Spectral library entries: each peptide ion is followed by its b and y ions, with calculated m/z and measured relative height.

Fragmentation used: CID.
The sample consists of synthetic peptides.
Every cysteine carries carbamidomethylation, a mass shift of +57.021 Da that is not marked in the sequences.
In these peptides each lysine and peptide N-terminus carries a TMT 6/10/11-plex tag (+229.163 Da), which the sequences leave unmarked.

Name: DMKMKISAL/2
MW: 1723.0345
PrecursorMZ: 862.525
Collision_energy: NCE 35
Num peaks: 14
345.197 5 b1
476.238 1 b2
624.909 4 y7^2
661.401 35 b5^2
690.430 100 y8^2
717.943 24 b6^2
760.513 8 y5
761.459 22 b7^2
796.977 24 b8^2
833.496 7 b3
891.553 5 y6
964.536 4 b4
1248.811 3 y7
1379.852 6 y8

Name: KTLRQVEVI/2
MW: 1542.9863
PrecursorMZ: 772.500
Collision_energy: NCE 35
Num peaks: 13
479.334 5 b4^2
543.363 7 b5^2
587.428 5 b1
592.898 8 b6^2
657.419 100 b7^2
688.476 2 b2
706.953 58 b8^2
743.441 4 y6
801.560 1 b3
856.525 2 y7
957.573 8 y8
1184.788 1 b6
1313.831 2 b7

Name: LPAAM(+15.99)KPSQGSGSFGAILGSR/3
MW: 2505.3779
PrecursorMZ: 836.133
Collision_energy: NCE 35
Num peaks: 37
319.172 3 y3
343.254 40 b1
432.257 3 y4
511.344 13 b3
543.841 8 b6^2
545.341 4 y5
582.381 2 b4
616.378 1 y6
635.883 2 b8^2
673.399 4 y7
699.913 6 b9^2
710.863 3 y15^2
728.423 3 b10^2
729.417 4 b5
771.939 5 b11^2
800.450 8 b12^2
820.468 12 y8
843.966 1 b13^2
889.492 9 y16^2
907.500 1 y9
917.500 3 b14^2
946.011 2 b15^2
963.009 5 y17^2
964.521 5 y10
981.530 8 b16^2
998.528 5 y18^2
1038.072 8 b17^2
1051.553 64 y11
1082.573 100 y20^2
1086.675 2 b6
1094.614 4 b18^2
1108.575 6 y12
1123.124 3 b19^2
1166.640 5 b20^2
1236.633 1 y13
1323.665 1 y14
1420.718 11 y15

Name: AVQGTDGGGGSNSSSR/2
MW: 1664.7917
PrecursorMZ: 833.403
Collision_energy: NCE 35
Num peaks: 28
262.151 2 y2
301.207 9 b1
349.183 1 y3
400.276 14 b2
436.215 1 y4
528.334 7 b3
550.258 2 y5
585.356 2 b4
633.769 1 y14^2
683.303 3 y15^2
686.403 4 b5
694.311 2 y7
751.333 3 y8
801.430 100 b6
808.354 7 y9
858.452 3 b7
865.376 68 y10
915.473 3 b8
972.495 3 b9
980.403 5 y11
1081.450 2 y12
1116.548 2 b11
1138.472 13 y13
1230.591 3 b12
1266.531 8 y14
1365.599 5 y15
1404.655 4 b14
1491.687 4 b15

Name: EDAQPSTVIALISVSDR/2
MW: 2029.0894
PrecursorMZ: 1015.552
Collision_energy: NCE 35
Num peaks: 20
359.213 7 b1
474.240 47 b2
545.277 20 b3
563.278 13 y5
673.335 67 b4
676.362 7 y6
789.446 13 y7
860.484 13 y8
973.568 20 y9
1057.536 13 b8
1072.636 7 y10
1170.620 13 b9
1241.657 13 b10
1354.742 13 b11
1357.769 100 y13
1467.826 13 b12
1485.827 7 y14
1556.864 33 y15
1671.891 7 y16
1855.985 13 b16

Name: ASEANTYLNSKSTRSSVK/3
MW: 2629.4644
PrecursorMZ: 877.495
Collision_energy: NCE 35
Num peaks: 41
301.207 15 b1
376.276 76 y1
388.239 9 b2
403.258 2 y5^2
453.782 4 y6^2
475.344 9 y2
517.282 48 b3
562.376 13 y3
588.319 20 b4
649.408 22 y4
675.927 2 y8^2
702.362 41 b5
719.443 35 y9^2
776.465 15 y10^2
803.410 24 b6
805.509 13 y5
819.449 50 b11^2
833.007 48 y11^2
862.965 72 b12^2
906.557 17 y6
914.538 30 y12^2
965.062 50 y13^2
966.473 54 b7
991.539 20 b14^2
993.589 13 y7
1022.084 28 y14^2
1035.055 28 b15^2
1057.602 100 y15^2
1078.571 35 b16^2
1079.557 24 b8
1122.123 26 y16^2
1128.105 50 b17^2
1165.639 91 y17^2
1193.600 22 b9
1280.632 24 b10
1350.847 2 y8
1437.879 2 y9
1551.922 2 y10
1665.006 4 y11
1825.970 2 b13
1828.069 2 y12

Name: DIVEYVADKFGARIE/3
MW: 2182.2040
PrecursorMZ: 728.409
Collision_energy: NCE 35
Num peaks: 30
273.156 2 y5^2
345.197 10 b1
417.246 1 y3
458.281 8 b2
488.283 2 y4
525.319 100 y7^2
545.304 5 y5
557.350 9 b3
582.832 5 y8^2
618.351 7 y9^2
667.885 5 y10^2
686.392 29 b4
692.373 9 y6
746.427 14 b9^2
749.417 22 y11^2
813.938 8 y12^2
819.961 7 b10^2
848.472 11 b11^2
849.456 17 b5
863.472 12 y13^2
883.990 12 b12^2
920.014 20 y14^2
948.524 10 b6
962.041 1 b13^2
1019.561 5 b7
1049.630 5 y7
1134.588 30 b8
1164.657 2 y8
1235.695 3 y9
1334.763 1 y10